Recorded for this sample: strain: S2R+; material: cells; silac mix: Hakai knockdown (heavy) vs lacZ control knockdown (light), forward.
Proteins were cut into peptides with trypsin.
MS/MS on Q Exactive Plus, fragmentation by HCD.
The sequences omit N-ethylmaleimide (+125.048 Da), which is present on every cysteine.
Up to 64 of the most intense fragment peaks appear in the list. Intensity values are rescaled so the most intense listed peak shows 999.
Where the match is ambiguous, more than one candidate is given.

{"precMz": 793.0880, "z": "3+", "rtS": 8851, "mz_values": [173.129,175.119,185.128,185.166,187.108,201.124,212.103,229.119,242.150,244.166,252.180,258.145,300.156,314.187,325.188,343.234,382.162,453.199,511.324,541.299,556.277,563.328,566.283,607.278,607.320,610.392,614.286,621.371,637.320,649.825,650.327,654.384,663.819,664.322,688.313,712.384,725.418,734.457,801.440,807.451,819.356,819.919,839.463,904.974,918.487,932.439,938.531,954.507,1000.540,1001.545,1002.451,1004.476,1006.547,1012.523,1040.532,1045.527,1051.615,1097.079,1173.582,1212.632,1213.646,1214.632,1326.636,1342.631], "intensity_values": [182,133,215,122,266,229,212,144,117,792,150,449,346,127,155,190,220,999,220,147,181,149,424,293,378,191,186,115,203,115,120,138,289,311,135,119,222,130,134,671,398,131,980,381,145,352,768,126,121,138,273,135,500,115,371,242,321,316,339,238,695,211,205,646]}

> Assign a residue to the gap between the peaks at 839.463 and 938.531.
The peaks are 99.068 apart, matching valine (V) with residue mass 99.068.

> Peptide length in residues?
It has 21 residues.

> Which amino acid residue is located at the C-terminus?
Arginine [R].

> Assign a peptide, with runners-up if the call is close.
VSFTDHSIDPNLLVNDVINVR(+10.01)
Estimated probability: 0.99
Runners-up: none in contention

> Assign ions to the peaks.
185.128 -> y1, 187.108 -> b2, 325.188 -> PNL internal, 511.324 -> y4, 607.278 -> b11(2+), 610.392 -> y5, 663.819 -> b12(2+), 664.322 -> b12(2+) M+1, 725.418 -> y6, 839.463 -> y7, 938.531 -> y8, 1002.451 -> b9, 1051.615 -> y9, 1326.636 -> b12

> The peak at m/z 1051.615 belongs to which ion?
The peak at m/z 1051.615 comes from y9, that is, the last 9 residues (LVNDVINVR), charge 1+.

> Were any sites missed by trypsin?
Missed cleavages: none.

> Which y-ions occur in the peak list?
y1, y4, y5, y6, y7, y8 and y9.